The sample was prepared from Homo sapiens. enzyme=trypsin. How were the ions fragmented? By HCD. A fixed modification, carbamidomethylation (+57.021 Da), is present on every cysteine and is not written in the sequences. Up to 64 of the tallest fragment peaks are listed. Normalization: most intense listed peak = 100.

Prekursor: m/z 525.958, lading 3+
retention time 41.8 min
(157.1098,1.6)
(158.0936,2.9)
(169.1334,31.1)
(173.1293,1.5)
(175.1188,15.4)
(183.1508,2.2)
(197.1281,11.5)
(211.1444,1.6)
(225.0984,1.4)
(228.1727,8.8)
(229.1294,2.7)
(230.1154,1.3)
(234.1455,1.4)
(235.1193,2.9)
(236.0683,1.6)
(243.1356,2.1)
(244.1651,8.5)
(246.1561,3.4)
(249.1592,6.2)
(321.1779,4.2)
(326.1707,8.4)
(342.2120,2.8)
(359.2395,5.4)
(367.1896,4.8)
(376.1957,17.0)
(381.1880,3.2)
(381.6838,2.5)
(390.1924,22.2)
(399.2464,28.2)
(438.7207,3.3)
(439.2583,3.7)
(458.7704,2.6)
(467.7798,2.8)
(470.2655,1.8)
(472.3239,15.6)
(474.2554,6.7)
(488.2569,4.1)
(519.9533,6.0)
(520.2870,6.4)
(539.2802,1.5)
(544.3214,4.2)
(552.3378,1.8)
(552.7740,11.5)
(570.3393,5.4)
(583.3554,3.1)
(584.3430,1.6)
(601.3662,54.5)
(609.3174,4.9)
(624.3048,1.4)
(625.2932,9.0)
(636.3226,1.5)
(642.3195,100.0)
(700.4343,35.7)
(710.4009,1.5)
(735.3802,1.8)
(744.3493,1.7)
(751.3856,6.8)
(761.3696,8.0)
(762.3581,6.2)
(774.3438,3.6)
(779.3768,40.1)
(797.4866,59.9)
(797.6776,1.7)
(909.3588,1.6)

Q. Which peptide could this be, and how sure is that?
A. RLEAGDHPVELLAR
Confidence: high

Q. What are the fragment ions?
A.
| m/z | ion |
|---|---|
| 157.1098 | y1-H2O |
| 158.0936 | y1-NH3 |
| 169.1334 | internal PV-CO |
| 175.1188 | y1 |
| 197.1281 | internal PV |
| 229.1294 | y2-NH3 |
| 235.1193 | internal HP |
| 243.1356 | internal LE |
| 246.1561 | y2 |
| 326.1707 | internal PVE |
| 342.2120 | y3-NH3 |
| 359.2395 | y3 |
| 381.1880 | b7-H2O++ |
| 381.6838 | b7-NH3++ |
| 390.1924 | b7++ |
| 399.2464 | y7++ |
| 438.7207 | b8++ |
| 458.7704 | y8-H2O++ |
| 467.7798 | y8++ |
| 472.3239 | y4 |
| 488.2569 | b9++ |
| 519.9533 | precursor-H2O+++ |
| 520.2870 | precursor-NH3+++ |
| 552.3378 | internal PVELL |
| 552.7740 | b10++ |
| 583.3554 | y5-H2O |
| 584.3430 | y5-NH3 |
| 601.3662 | y5 |
| 609.3174 | b11++ |
| 624.3048 | b6-H2O |
| 625.2932 | b6-NH3 |
| 642.3195 | b6 |
| 700.4343 | y6 |
| 751.3856 | a7 |
| 761.3696 | b7-H2O |
| 762.3581 | b7-NH3 |
| 779.3768 | b7 |
| 797.4866 | y7 |